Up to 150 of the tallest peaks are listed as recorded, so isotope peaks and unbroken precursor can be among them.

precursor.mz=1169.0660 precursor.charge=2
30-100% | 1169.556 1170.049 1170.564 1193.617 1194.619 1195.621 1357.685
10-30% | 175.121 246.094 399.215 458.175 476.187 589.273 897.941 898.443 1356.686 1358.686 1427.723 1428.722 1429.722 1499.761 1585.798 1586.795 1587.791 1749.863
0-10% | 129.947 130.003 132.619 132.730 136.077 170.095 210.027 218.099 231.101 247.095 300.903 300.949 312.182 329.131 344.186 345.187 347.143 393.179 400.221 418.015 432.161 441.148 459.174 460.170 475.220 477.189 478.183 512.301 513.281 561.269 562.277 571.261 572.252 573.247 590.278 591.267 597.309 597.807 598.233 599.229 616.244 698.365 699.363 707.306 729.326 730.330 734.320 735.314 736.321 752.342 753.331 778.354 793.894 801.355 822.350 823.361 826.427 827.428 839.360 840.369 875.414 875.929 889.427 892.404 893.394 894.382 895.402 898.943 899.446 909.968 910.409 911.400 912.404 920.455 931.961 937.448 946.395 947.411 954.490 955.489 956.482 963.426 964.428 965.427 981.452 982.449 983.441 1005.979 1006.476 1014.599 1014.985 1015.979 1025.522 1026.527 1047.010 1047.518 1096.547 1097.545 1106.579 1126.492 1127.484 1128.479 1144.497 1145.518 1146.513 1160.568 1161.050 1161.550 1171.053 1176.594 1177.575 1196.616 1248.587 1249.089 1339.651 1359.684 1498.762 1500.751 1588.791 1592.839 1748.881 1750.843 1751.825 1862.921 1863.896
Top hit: NMTEIYSAAYPAAQQGEISHR
Confidence in the match: 0.99
Also possible: none found
Calculated monoisotopic mass: 2336.0855 Da; Precursor error: +13.6 ppm; Explained intensity: 59%; Bonds covered: 17 of 20; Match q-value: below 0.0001; Measured neutral mass: 2336.117 Da; Order not shown by the fragments: N1-M2, P11-A12, G16-E17
Explained peaks:
* 175.121 = y1+
* 312.182 = y2+
* 399.215 = y3+
* 512.301 = y4+
* 698.365 = y6+
* 826.427 = y7+
* 954.490 = y8+
* 1025.522 = y9+
* 1193.617 = y11+
* 597.309 = y11++
* 1356.686 = y12+
* 1427.723 = y13+
* 1498.762 = y14+
* 1585.798 = y15+
* 246.094 = b2+
* 347.143 = b3+
* 476.187 = b4+
* 589.273 = b5+
* 752.342 = b6+
* 910.409 = b8+
* 981.452 = b9+
* 1176.594 = y11-NH3+
* 1339.651 = y12-NH3+
* 329.131 = b3-H2O+
* 458.175 = b4-H2O+
* 571.261 = b5-H2O+
* 572.252 = b5-NH3+
* 734.320 = b6-H2O+
* 735.314 = b6-NH3+
* 822.350 = b7-NH3+
* 892.404 = b8-H2O+
* 963.426 = b9-H2O+
* 964.428 = b9-NH3+
* 1126.492 = b10-H2O+
* 1127.484 = b10-NH3+
* 218.099 = a2+
* 231.101 = int TE
* 344.186 = int TEI
* 393.179 = int YSAA
* 136.077 = immonium Y
* 247.095 = b2+ 13C
* 345.187 = int TEI 13C
* 400.221 = y3+ 13C
* 459.174 = b4-H2O+ 13C
* 477.189 = b4+ 13C
* 590.278 = b5+ 13C
* 597.807 = y11++ 13C
* 699.363 = y6+ 13C
* 736.321 = b6-NH3+ 13C
* 827.428 = y7+ 13C
* 955.489 = y8+ 13C
* 965.427 = b9-NH3+ 13C
* 982.449 = b9+ 13C
* 1026.527 = y9+ 13C
* 1128.479 = b10-NH3+ 13C
* 1194.619 = y11+ 13C
* 1195.621 = y11+ 13C2
* 1196.616 = y11+ 13C3
* 1357.685 = y12+ 13C
* 1358.686 = y12+ 13C2
* 1359.684 = y12+ 13C3
* 1428.722 = y13+ 13C
* 1429.722 = y13+ 13C2

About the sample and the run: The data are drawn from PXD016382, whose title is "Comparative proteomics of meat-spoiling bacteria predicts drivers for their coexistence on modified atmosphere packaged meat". Conditions of this sample: material: bacterial cells; medium: meat simulation medium; time: exponential growth phase. The protease here was trypsin. Measured on Q Exactive HF-X (HCD).